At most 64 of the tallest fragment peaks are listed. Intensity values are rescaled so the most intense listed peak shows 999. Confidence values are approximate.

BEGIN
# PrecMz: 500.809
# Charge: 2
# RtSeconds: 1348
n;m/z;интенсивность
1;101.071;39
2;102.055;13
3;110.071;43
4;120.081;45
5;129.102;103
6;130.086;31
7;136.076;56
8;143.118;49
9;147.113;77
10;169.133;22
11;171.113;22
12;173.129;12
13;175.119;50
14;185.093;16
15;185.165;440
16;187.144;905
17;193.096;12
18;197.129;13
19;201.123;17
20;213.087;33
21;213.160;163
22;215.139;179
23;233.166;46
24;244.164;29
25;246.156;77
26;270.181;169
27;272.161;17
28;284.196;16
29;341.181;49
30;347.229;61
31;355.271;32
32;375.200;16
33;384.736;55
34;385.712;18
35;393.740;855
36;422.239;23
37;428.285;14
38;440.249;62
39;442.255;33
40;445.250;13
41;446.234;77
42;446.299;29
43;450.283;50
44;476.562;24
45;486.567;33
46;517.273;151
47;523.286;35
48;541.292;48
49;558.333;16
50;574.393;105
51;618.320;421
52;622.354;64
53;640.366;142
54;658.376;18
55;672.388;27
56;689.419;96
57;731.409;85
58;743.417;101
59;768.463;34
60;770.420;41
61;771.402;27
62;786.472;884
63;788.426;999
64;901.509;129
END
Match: TLPDKVTVK - 99%
Modified residues: none; Explained intensity: 51%; Bond coverage: 7 of 8; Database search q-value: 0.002; Precursor neutral mass: 999.603 Da; Peptide ends: one end was not made by the enzyme
Labelled peaks: 147.113 (y1), 347.229 (y3), 446.299 (y4), 574.393 (y5), 689.419 (y6), 786.472 (y7), 393.740 (y7 2+), 450.283 (y8 2+), 215.139 (b2), 129.102 (y1-H2O), 130.086 (y1-NH3), 428.285 (y4-H2O), 672.388 (y6-NH3), 768.463 (y7-H2O), 384.736 (y7-H2O 2+), 197.129 (b2-H2O), 187.144 (a2), 284.196 (a3), 173.129 (int VT-CO), 185.093 (int PD-CO), 201.123 (int VT), 213.087 (int PD), 341.181 (int PDK), 440.249 (int PDKV), 640.366 (int PDKVTV)

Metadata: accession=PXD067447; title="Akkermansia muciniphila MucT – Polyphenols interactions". Origin (species): Akkermansia muciniphila ATCC BAA-835. Sample details: strain: MucT (ATCC BAA-835); material: cells; medium: basal medium; treatment: vehicle control; time: 12 h. The digestion used trypsin. Mass spectrometer: Orbitrap Exploris 480. Fragmentation method: HCD.